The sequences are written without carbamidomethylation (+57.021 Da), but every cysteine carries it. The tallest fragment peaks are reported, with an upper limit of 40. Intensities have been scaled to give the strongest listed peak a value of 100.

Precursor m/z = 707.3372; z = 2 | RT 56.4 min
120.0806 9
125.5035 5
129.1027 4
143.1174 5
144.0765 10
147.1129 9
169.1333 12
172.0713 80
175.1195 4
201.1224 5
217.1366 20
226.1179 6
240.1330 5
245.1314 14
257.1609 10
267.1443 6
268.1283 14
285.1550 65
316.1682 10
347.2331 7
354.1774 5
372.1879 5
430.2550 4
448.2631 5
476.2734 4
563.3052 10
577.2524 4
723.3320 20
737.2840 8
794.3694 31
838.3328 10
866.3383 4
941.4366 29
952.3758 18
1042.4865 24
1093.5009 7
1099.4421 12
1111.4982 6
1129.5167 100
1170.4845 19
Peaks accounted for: y10 1129.5167; b2 172.0713; b3 285.1550; y7 794.3694; y8 941.4366; y9 1042.4865; y6 723.3320; b3-NH3 268.1283; a3 257.1609; a2 144.0765; y5 563.3052; y1 147.1129; imm(F) 120.0806; y3 347.2331; y10-H2O 1111.4982; b3-H2O 267.1443; b4 372.1879; IS internal 201.1224; b4-H2O 354.1774; y4 476.2734; y1-H2O 129.1027
Top hit: NGISTFACSETVK (99%)
Molecular formula: C59H96N16O22S | Calculated mass: 1412.6606 Da | Order taken from the database: N1-G2, T11-V12
Another precursor seems to contribute: LMAFNTCDDATR, 2+, precursor 707.81. Ions: y1 175.1195; b2 245.1314; b3 316.1682; y5 577.2524; y6 737.2840; y7 838.3328; y8 952.3758; y9 1099.4421; y10 1170.4845

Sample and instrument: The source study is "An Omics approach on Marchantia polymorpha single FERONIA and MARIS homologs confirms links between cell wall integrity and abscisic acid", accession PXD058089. Source organism: Marchantia polymorpha. Sample details: run type: fraction series; material: thallus with rhizoids; pooled conditions: Tak-1, Tak-2, Mpfer-1, Mpmri-1; extract: strong cation exchange fractionation; fraction: SCX fraction 6. Digestion enzyme: trypsin. MS2 spectra: HCD, acquired on Q Exactive Plus.